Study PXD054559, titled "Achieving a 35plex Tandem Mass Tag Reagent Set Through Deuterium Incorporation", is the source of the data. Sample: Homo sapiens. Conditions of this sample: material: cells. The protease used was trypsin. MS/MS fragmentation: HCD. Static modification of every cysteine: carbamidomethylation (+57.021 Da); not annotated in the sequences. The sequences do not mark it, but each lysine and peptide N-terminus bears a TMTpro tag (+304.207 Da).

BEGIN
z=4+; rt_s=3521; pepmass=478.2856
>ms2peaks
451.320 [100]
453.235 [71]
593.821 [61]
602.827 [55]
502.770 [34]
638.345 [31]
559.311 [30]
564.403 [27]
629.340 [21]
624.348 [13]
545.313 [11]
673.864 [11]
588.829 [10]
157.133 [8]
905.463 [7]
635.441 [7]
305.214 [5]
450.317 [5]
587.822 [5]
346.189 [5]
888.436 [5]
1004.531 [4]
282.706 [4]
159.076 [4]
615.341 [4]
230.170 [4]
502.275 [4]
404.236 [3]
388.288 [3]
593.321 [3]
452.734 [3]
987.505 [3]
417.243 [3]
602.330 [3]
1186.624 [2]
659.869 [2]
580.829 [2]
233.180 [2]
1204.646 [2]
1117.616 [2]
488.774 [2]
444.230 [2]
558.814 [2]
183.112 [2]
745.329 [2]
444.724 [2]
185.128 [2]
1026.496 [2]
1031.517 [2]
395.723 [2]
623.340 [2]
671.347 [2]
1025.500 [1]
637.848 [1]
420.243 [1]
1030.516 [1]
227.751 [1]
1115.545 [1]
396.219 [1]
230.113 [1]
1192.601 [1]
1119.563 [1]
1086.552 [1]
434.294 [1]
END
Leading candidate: DRDVDVLSAALK (0.99)
Mods: only the fixed ones | Explained intensity: 83% | Protein match: Mitochondrial potassium channel (CCDC51, Q96ER9) | Location: 293-304 | Protein's organism: Homo sapiens | Observed mass: 1909.113 Da
Ions assigned: 157.133 internal AL-CO; 159.076 internal SA; 185.128 internal AL; 230.113 internal SAA; 282.706 y2++; 305.214 whole tag; 346.189 b3++; 395.723 b4++; 420.243 b1; 434.294 y1-NH3; 444.230 b5-H2O++; 444.724 b5-NH3++; 451.320 y1; 453.235 b5++; 502.770 b6++; 559.311 b7++; 564.403 y2; 593.821 b8-H2O++; 602.827 b8++; 629.340 b9-H2O++; 635.441 y3; 638.345 b9++; 673.864 b10++; 888.436 b5-NH3; 905.463 b5; 987.505 b6-NH3; 1004.531 b6; 1117.616 b7; 1204.646 b8